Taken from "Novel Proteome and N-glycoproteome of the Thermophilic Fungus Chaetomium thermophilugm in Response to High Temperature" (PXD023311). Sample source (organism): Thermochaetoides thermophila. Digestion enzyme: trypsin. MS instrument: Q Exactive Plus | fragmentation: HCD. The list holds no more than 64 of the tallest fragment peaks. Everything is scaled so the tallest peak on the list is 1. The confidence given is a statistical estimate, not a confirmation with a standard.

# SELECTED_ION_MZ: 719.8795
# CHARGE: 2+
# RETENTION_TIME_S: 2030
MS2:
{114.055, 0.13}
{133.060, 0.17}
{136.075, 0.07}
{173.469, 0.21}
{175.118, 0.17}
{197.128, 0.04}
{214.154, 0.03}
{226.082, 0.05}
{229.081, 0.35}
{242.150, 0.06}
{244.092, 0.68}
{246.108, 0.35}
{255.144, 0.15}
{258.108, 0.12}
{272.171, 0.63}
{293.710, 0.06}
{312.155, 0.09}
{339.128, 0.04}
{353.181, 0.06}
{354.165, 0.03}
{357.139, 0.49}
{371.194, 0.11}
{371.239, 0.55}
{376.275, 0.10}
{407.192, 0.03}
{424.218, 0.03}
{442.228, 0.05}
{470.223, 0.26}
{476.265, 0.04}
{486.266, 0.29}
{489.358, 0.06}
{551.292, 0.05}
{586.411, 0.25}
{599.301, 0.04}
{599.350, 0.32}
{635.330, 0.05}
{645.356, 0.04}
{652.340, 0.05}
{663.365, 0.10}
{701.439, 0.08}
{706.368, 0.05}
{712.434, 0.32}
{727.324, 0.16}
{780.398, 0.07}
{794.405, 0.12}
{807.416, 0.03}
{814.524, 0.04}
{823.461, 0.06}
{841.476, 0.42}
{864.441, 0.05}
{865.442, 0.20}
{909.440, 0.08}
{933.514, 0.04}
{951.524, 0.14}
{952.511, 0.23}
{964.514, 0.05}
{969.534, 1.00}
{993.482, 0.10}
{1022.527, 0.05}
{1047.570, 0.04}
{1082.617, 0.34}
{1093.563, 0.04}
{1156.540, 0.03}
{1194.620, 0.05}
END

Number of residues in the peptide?
Its length is 12 residues.

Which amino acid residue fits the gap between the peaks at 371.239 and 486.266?
The separation is 115.027, consistent with aspartate (D) at residue mass 115.027.

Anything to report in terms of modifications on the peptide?
Yes. Modification list: acetylation on the N-terminus.

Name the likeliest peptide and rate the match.
[+42.0106]-ADQIQELLDVPR 0.99

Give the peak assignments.
y8 = 969.534, int(DQ) = 244.092, y2 = 272.171, y3 = 371.239, b3 = 357.139, y7 = 841.476, b2 = 229.081, y9 = 1082.617, y6 = 712.434, y5 = 599.350, y4 = 486.266, b4 = 470.223, y8-NH3 = 952.511, y1 = 175.118, b6 = 727.324, y2-NH3 = 255.144, y8-H2O = 951.524, b1 = 114.055, int(QE) = 258.108, int(IQE) = 371.194, int(DVP) = 312.155, y7-H2O = 823.461, int(QI) = 242.150, int(IQE-H2O) = 353.181, a4 = 442.228, int(VP) = 197.128, y8-H2O++ = 476.265, b3-H2O = 339.128, int(QI-CO) = 214.154